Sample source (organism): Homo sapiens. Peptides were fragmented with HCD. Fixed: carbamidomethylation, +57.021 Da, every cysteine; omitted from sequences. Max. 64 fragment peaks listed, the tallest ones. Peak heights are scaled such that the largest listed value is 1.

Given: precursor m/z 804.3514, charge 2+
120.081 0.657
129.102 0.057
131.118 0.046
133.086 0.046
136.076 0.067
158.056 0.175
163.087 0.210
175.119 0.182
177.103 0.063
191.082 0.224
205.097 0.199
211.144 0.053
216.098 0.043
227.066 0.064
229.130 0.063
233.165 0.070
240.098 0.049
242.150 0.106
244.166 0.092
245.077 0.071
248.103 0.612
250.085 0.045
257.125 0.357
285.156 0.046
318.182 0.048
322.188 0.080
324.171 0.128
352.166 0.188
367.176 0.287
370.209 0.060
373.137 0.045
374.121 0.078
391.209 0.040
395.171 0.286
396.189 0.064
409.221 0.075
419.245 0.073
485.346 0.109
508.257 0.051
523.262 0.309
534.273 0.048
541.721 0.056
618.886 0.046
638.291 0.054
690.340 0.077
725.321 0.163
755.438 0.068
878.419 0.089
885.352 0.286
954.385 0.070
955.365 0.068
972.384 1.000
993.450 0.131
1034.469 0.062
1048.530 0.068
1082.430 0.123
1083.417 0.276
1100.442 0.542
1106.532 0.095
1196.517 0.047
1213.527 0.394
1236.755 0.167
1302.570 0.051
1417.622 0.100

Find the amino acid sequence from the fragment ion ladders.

Charge 2+ and m/z 804.3514 put the neutral mass of the precursor at 1606.688 Da.

The y ions, taken from the C-terminus, build up from water plus a proton (19.018):
y1 175.119: +156.101 = R
y2 322.188: +147.069 = F
y3 409.221: +87.033 = S
y4 523.262: +114.041 = N
y5 638.291: +115.029 = D
y6 725.321: +87.030 = S
y7 885.352: +160.031 = C(+57.02)
y8 972.384: +87.032 = S
y9 1100.442: +128.058 = Q
y10 1213.527: +113.085 = L/I
y12 1417.622: +204.095 = a gap (could be F + G, in either order)
From the end of the y ladder to the whole peptide (MH+): 190.07 = F with the terminal +43.01

b series | from N-terminus | start H+ (1.007):
b1 191.082: +190.075 = F with the terminal +43.01
b2 248.103: +57.021 = G
b3 395.171: +147.068 = F
b4 508.257: +113.086 = L/I

Record: peptide [+43.0058]-FGFLQSCSDNSFR, matched; mass 1606.683 Da, calculated. Note that the steps do not separate L from I.

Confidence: 99%
Fragment assignments: {"immonium F": 120.081, "a1": 163.087, "y1": 175.119, "int. GF-CO": 177.103, "b1": 191.082, "int. GF": 205.097, "int. QS": 216.098, "int. LQ": 242.150, "b2": 248.103, "int. GFL": 318.182, "y2": 322.188, "a3": 367.176, "y3-H2O": 391.209, "b3": 395.171, "y3": 409.221, "b4": 508.257, "y4": 523.262, "y9-H2O++": 541.721, "y5": 638.291, "y6": 725.321, "y7": 885.352, "y8-NH3": 955.365, "y8": 972.384, "y9-H2O": 1082.430, "y9-NH3": 1083.417, "y9": 1100.442, "y10": 1213.527, "y12": 1417.622}